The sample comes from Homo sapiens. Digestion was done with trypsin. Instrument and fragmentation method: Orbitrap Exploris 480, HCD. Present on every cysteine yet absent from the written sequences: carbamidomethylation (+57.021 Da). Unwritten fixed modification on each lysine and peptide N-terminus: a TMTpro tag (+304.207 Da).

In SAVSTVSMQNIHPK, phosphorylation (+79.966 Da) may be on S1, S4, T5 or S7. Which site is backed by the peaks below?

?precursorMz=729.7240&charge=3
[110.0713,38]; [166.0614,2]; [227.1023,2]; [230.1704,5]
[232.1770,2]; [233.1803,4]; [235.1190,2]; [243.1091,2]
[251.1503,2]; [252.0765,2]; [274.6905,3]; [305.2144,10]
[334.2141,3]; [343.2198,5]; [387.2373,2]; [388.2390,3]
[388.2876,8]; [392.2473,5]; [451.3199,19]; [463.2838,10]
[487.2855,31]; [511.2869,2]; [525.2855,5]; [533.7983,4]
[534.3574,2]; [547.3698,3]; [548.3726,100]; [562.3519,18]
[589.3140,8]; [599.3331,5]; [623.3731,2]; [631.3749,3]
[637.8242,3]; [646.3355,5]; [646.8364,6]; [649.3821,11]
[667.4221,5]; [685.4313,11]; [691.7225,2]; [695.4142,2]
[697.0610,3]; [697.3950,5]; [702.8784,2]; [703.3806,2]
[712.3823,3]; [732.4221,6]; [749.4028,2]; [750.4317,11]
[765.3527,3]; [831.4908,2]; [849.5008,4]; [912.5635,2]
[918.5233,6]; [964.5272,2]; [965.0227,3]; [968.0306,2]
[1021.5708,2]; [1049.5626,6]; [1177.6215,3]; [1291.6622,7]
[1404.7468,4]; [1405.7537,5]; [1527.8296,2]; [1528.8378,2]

S7 is the modified position, so the peptide reads SAVSTVS[Phospho]MQNIHPK. Supporting ion data: b5 at 750.4317 and b6 at 849.5008. Fit: S7, not T5. When tested against b4 at 649.3821, b5 at 750.4317 and b6 at 849.5008, the placement at S7 holds and the placement at S4 does not. Looking at b3 at 562.3519, b4 at 649.3821 and b5 at 750.4317, the match is with S7, not with S1.

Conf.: very high
Matched peaks: 110.07 = immonium H; 235.12 = internal HP; 243.11 = internal QN; 251.15 = internal IH; 274.69 = y2 2+; 305.21 = cleaved tag; 343.22 = y3 2+; 392.25 = b1; 451.32 = y1; 463.28 = b2; 534.36 = a3; 548.37 = y2; 562.35 = b3; 631.37 = b4-H2O; 649.38 = b4; 667.42 = y3-H2O; 685.43 = y3; 697.06 = precursor-H3PO4 3+; 697.40 = precursor-H3PO4 3+ isotope; 732.42 = b5-H2O; 750.43 = b5; 831.49 = b6-H2O; 849.50 = b6; 912.56 = y5; 918.52 = b7-H3PO4; 1049.56 = b8-H3PO4; 1177.62 = b9-H3PO4; 1291.66 = b10-H3PO4; 1404.75 = b11-H3PO4; 1405.75 = b11-H3PO4 isotope; 1527.83 = y11-H3PO4; 1528.84 = y11-H3PO4 isotope